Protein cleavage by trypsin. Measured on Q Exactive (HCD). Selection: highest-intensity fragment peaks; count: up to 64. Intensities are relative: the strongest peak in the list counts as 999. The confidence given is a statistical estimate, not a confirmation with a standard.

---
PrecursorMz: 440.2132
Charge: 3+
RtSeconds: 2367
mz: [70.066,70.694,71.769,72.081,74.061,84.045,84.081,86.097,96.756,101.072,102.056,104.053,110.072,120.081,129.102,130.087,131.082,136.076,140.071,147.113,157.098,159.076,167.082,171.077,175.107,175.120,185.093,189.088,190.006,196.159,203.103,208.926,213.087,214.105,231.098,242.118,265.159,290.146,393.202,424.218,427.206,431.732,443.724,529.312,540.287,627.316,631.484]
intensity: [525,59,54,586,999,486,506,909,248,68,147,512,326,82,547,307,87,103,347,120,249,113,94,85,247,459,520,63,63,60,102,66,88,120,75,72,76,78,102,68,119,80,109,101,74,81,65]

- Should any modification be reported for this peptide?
  No, nothing to report.

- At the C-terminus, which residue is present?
  Arginine [R].

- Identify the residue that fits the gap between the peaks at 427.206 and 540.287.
  The observed gap, 113.081, agrees with the residue mass of leucine or isoleucine (L/I), 113.084.

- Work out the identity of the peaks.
  m/z 175.120: y1 +R
m/z 290.146: y2 +D
m/z 427.206: y3 +H
m/z 214.105: y3^2
m/z 540.287: y4 +L
m/z 627.316: y5 +S
m/z 393.202: y7^2 +SA
m/z 443.724: y8^2 +T
m/z 231.098: b2 +ET
m/z 213.087: b2-H2O
m/z 102.056: a1
m/z 203.103: a2
m/z 74.061: Imm-T
m/z 84.045: Imm-E-H2O
m/z 86.097: Imm-L/I
m/z 110.072: Imm-H

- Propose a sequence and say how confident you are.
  {"ETTTTSASLHDR": "99%"}

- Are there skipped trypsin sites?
  Zero.

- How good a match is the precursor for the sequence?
  Computed m/z 440.2126, giving +1.3 ppm error.

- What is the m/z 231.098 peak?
  At m/z 231.098: b2, corresponding to the first 2 residues (ET), charge 1+.